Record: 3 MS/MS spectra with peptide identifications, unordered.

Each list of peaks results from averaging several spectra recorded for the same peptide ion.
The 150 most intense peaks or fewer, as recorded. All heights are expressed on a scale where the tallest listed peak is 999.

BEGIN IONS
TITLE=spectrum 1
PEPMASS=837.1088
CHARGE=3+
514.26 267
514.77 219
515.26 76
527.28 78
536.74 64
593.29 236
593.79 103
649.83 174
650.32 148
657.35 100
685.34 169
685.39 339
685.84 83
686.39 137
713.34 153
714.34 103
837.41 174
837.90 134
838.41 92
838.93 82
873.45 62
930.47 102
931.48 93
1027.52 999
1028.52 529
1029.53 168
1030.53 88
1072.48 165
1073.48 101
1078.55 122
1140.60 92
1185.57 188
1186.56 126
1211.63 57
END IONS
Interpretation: VADLQGEPFDLIALPGGMPGSVGLR [90%]
Peak assignments:
y11^2+: 514.26
y11^2+ isotope: 514.77
y11^2+ 2nd isotope: 515.26
b5: 527.28
int. PFDLIA: 657.35
a7: 685.34
y7: 685.39
y7 isotope: 686.39
b7: 713.34
b7 isotope: 714.34
y9: 873.45
y10: 930.47
y10 isotope: 931.48
y11: 1027.52
y11 isotope: 1028.52
y11 2nd isotope: 1029.53
y11 3rd isotope: 1030.53
b10: 1072.48
b10 isotope: 1073.48
y12: 1140.60
b11: 1185.57
b11 isotope: 1186.56
y13: 1211.63

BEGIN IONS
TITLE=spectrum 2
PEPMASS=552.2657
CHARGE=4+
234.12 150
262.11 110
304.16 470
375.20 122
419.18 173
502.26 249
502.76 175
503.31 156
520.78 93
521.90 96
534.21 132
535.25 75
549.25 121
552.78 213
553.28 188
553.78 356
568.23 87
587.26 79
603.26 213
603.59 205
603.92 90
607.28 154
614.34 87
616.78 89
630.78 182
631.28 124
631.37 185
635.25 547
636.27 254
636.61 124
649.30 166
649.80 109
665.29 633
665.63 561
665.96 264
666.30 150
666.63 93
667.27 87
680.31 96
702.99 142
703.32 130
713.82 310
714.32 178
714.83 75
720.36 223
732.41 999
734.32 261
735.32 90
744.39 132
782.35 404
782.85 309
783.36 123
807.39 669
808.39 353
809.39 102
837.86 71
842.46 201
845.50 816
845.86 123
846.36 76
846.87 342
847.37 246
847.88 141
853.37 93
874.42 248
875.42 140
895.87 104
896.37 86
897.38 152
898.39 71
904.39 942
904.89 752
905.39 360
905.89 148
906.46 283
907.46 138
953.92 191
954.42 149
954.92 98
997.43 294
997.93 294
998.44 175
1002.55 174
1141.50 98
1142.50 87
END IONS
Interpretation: VISVDEHERPFYVTDDER [99%]
Peak assignments:
y2: 304.16
y3: 419.18
y12^3+: 521.90
y4: 534.21
y14^3+: 603.26
y14^3+ isotope: 603.59
y14^3+ 2nd isotope: 603.92
y5: 635.25
y5 isotope: 636.27
y10^2+: 649.30
y10^2+ isotope: 649.80
y16^3+: 665.29
y16^3+ isotope: 665.63
y16^3+ 2nd isotope: 665.96
y16^3+ 3rd isotope: 666.30
y17^3+: 702.99
y17^3+ isotope: 703.32
y11^2+: 713.82
y11^2+ isotope: 714.32
y11^2+ 2nd isotope: 714.83
y6: 734.32
y6 isotope: 735.32
y12^2+: 782.35
y12^2+ isotope: 782.85
y12^2+ 2nd isotope: 783.36
y13-18^2+: 837.86
y13^2+: 846.87
y13^2+ isotope: 847.37
y13^2+ 2nd isotope: 847.88
y14-17^2+: 895.87
y14-17^2+ isotope: 896.37
y7: 897.38
y7 isotope: 898.39
y14^2+: 904.39
y14^2+ isotope: 904.89
y14^2+ 2nd isotope: 905.39
y14^2+ 3rd isotope: 905.89
y15^2+: 953.92
y15^2+ isotope: 954.42
y15^2+ 2nd isotope: 954.92
y16^2+: 997.43
y16^2+ isotope: 997.93
y16^2+ 2nd isotope: 998.44
y9: 1141.50
y9 isotope: 1142.50

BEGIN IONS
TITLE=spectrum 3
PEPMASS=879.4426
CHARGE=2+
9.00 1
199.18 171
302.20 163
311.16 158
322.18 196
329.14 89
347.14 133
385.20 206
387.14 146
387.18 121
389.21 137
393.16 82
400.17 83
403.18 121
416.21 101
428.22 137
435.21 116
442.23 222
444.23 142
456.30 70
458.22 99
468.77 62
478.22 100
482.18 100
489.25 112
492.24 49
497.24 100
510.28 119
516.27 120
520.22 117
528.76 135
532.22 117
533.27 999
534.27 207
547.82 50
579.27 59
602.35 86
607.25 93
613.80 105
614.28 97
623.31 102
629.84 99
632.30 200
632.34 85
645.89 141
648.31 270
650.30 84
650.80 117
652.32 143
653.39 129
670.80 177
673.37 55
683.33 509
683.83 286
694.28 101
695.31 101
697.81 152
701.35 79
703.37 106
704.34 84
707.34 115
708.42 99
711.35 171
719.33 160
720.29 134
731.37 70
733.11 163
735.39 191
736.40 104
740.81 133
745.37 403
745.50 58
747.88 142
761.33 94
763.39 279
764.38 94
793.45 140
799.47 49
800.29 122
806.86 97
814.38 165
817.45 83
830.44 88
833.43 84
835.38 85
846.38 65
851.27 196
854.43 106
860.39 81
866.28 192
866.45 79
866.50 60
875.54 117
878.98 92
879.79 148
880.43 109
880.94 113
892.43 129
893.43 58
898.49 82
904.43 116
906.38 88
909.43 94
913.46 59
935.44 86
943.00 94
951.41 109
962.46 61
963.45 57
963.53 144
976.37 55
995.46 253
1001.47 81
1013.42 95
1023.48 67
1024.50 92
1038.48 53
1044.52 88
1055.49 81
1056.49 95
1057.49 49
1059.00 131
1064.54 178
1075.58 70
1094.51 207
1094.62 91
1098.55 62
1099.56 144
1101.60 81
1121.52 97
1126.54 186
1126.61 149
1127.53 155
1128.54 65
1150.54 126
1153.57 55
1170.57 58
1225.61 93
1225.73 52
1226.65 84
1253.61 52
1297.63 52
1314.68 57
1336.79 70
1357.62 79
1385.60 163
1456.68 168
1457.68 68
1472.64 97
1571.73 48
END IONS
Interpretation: YTGIGSAIEYAVC(cam)ALK(ac) [99%]
Peak assignments:
y2: 302.20
b4: 435.21
int. VC(cam)AL: 444.23
y8-18^2+: 489.25
b5: 492.24
y4-17: 516.27
y4: 533.27
y4 isotope: 534.27
b6: 579.27
b7-18: 632.30
y5: 632.34
b7: 650.30
y6: 703.37
a8: 735.39
a8 isotope: 736.40
b8-18: 745.37
b8: 763.39
y7: 866.45
b9: 892.43
b9 isotope: 893.43
y8: 995.46
b10: 1055.49
b10 isotope: 1056.49
b10 2nd isotope: 1057.49
b11: 1126.54
b11 isotope: 1127.53
b11 2nd isotope: 1128.54
b12: 1225.61
a13: 1357.62
b13: 1385.60
b14: 1456.68
b14 isotope: 1457.68

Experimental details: Sample organism: Zea mays. Fragmentation method: CID.